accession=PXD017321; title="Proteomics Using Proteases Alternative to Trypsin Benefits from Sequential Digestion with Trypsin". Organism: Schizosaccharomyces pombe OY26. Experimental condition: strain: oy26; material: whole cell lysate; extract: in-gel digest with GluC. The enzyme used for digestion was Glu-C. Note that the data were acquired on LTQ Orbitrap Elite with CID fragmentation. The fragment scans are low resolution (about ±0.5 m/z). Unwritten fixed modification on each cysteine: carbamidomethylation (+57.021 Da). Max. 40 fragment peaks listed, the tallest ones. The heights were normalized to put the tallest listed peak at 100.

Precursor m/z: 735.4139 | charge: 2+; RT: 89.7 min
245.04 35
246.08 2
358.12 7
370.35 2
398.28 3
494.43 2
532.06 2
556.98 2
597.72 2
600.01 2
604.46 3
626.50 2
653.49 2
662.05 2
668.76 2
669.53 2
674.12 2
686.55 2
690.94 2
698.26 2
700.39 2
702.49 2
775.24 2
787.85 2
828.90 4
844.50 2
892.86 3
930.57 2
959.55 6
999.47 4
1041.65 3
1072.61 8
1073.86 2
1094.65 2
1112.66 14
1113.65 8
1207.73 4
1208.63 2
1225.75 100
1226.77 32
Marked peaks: 245.04 [y2 +PE] | 358.12 [y3 +I] | 844.50 [y8] | 959.55 [y9 +D] | 1072.61 [y10 +L] | 398.28 [b4] | 626.50 [b6 +LD] | 999.47 [b10] | 1112.66 [b11 +I] | 556.98 [b11++] | 1225.75 [b12 +I] | 494.43 [b5-NH3] | 1094.65 [b11-H2O] | 1207.73 [b12-H2O] | 1113.65 [b11 iso1] | 1226.77 [b12 iso1]
Peptide: IANVLDSKGTIIPE, 0.99
Modifications: none; Chemical formula: C65H112N16O22; Monoisotopic mass: 1468.8137 Da; Error: -0.3 ppm; Matched intensity: 83%; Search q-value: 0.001; Precursor neutral mass: 1468.813 Da; Cleavage: one end was not made by the enzyme; Residues whose order the peaks leave open: I1-V4, S7-T10, P13-E14